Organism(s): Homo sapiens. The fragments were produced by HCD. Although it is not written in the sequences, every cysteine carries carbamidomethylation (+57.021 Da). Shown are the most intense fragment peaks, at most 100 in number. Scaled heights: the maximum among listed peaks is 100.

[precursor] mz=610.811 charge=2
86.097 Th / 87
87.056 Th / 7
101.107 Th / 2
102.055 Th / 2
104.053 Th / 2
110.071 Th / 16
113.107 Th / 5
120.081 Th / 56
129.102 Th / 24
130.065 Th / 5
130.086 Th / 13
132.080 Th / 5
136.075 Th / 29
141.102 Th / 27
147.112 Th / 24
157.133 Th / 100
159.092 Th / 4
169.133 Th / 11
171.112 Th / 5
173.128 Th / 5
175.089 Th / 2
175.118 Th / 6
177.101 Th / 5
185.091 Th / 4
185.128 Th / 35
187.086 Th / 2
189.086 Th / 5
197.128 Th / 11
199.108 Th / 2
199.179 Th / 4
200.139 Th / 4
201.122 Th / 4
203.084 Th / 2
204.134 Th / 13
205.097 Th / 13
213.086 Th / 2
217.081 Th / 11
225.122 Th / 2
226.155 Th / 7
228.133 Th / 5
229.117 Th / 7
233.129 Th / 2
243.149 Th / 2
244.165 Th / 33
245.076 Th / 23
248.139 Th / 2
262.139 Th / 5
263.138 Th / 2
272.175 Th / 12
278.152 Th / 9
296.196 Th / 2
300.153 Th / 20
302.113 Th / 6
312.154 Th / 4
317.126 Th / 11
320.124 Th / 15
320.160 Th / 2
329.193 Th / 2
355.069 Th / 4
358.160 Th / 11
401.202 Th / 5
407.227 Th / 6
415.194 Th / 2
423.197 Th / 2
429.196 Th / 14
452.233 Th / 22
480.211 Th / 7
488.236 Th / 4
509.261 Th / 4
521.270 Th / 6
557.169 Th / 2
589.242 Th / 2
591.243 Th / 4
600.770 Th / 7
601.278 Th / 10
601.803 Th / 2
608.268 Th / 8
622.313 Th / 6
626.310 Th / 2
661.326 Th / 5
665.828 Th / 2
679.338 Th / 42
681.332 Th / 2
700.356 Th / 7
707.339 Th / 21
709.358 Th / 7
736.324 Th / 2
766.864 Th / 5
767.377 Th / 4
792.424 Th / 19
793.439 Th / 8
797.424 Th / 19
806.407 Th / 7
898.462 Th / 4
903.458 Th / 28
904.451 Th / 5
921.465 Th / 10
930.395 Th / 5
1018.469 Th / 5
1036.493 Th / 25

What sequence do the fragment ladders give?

In neutral form, the 2+ precursor at m/z 610.811 has a mass of 1219.607 Da.

The y series goes from the C-terminus, and its starting value is water plus a proton (19.018):
y1 147.112: +128.094 = K
y2 244.165: +97.053 = P
y3 407.227: +163.062 = Y
y4 521.270: +114.043 = N
y5 622.313: +101.043 = T
y6 679.338: +57.025 = G
y7 792.424: +113.086 = L/I
y8 921.465: +129.041 = E
y9 1036.493: +115.028 = D
From the last y ion to the whole peptide (MH+): 184.12 = maybe A + L/I; order not shown

b series | from N-terminus | start H+ (1.007):
b2 185.128: +184.121 = maybe A + L/I; order not shown
b3 300.153: +115.025 = D
b4 429.196: +129.043 = E
b(n) 700.356: +271.160 = a gap, left open

Putting the steps together: [184.121 Da]DELGTNYPK. This is not a full sequence. Leu and Ile weigh the same, so both are written L.

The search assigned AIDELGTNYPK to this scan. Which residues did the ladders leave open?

184.121: AI, 184.121 by calculation
The peptide's calculated mass is 1219.608 Da.

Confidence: 99%
Explained peaks: 86.097 [immonium L/I] | 87.056 [immonium N] | 101.107 [immonium K] | 102.055 [immonium E] | 129.102 [y1-H2O] | 130.086 [y1-NH3] | 136.075 [immonium Y] | 147.112 [y1] | 157.133 [a2] | 171.112 [int(LG)] | 185.128 [b2] | 201.122 [int(ID-CO)] | 217.081 [int(DE-CO)] | 226.155 [y2-H2O] | 229.117 [int(ID)] | 244.165 [y2] | 245.076 [int(DE)] | 300.153 [b3] | 358.160 [int(IDE)] | 401.202 [a4] | 407.227 [y3] | 429.196 [b4] | 452.233 [y8-H2O^2] | 521.270 [y4] | 601.803 [p-H2O^2] | 622.313 [y5] | 661.326 [y6-H2O] | 679.338 [y6] | 700.356 [b7] | 792.424 [y7] | 903.458 [y8-H2O] | 921.465 [y8] | 1036.493 [y9]